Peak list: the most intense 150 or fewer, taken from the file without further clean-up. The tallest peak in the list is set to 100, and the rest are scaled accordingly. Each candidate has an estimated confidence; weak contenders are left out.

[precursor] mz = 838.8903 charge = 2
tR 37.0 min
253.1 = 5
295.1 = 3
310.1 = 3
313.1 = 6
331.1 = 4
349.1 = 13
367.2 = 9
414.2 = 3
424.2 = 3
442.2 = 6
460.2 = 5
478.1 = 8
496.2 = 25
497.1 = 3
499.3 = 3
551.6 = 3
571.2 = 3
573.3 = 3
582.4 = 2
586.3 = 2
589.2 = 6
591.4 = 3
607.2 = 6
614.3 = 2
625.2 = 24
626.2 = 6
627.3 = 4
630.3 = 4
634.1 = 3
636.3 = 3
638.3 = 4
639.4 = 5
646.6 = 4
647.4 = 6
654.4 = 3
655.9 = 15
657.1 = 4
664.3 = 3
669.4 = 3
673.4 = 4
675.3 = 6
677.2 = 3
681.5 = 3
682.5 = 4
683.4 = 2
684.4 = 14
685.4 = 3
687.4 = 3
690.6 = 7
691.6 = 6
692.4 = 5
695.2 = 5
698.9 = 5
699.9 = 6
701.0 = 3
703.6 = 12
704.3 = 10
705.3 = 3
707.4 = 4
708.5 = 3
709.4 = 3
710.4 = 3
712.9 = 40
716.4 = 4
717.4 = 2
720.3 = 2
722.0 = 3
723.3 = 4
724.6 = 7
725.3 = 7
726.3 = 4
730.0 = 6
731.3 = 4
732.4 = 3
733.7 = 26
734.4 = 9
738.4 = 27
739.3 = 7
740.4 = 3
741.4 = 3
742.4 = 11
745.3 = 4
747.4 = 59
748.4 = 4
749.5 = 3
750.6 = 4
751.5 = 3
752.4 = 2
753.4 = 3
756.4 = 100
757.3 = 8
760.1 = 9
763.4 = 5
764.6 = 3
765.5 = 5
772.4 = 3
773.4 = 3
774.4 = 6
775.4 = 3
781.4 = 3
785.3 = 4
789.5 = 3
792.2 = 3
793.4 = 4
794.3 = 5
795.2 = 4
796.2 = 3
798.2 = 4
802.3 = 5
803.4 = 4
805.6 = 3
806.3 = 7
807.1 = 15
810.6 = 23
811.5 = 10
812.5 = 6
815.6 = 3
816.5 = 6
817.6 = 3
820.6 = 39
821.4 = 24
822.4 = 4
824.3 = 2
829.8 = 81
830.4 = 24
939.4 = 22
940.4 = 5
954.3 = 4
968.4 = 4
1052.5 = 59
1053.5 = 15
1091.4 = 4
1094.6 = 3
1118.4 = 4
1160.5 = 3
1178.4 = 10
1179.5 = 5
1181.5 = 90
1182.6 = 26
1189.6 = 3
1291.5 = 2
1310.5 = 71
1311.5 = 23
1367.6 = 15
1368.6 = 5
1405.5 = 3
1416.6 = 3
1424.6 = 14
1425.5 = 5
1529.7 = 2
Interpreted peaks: 253.1: y2 +SF; 310.1: y3 +G; 367.2: y4 +G; 496.2: y5 +E; 625.2: y6 +E; 738.4: y7 +L; 954.3: y9 +SE; 1091.4: y10 +H; 1178.4: y11 +S; 1291.5: y12 +L; 1405.5: y13 +N; 703.6: y13^2; 760.1: y14^2 +L; 499.3: b5; 586.3: b6 +S; 723.3: b7 +H; 810.6: b8 +S; 939.4: b9 +E; 1052.5: b10 +L; 1181.5: b11 +E; 1310.5: b12 +E; 655.9: b12^2; 1367.6: b13 +G; 684.4: b13^2; 1424.6: b14 +G; 712.9: b14^2; 756.4: b15^2 +S; 349.1: y4-H2O; 478.1: y5-H2O; 607.2: y6-H2O; 720.3: y7-H2O; 1160.5: y11-H2O; 793.4: b8-NH3; 747.4: b15-H2O^2; 829.8: parent-H2O^2; 497.1: y5 iso1; 626.2: y6 iso1; 739.3: y7 iso1; 811.5: b8 iso1; 940.4: b9 iso1; 1053.5: b10 iso1; 1179.5: y11 iso1; 1182.6: b11 iso1; 1311.5: b12 iso1; 1368.6: b13 iso1; 1425.5: b14 iso1
Top candidate: SALNLSHSELEEGGSF
Estimated confidence: 99%
Competing matches: -
Molecular formula: C71H109N19O28
Cleavages seen: 14 of 15
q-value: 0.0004
Precursor neutral mass: 1675.766 Da
Cleavage: one end was not made by the enzyme

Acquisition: Conditions of this sample: run type: standard; material: synthetic tryptic peptide pool. Fragment spectra were generated by CID and measured on Orbitrap Fusion ETD. Fragment tolerance: 0.5 m/z. Sample: chemically synthesised peptides.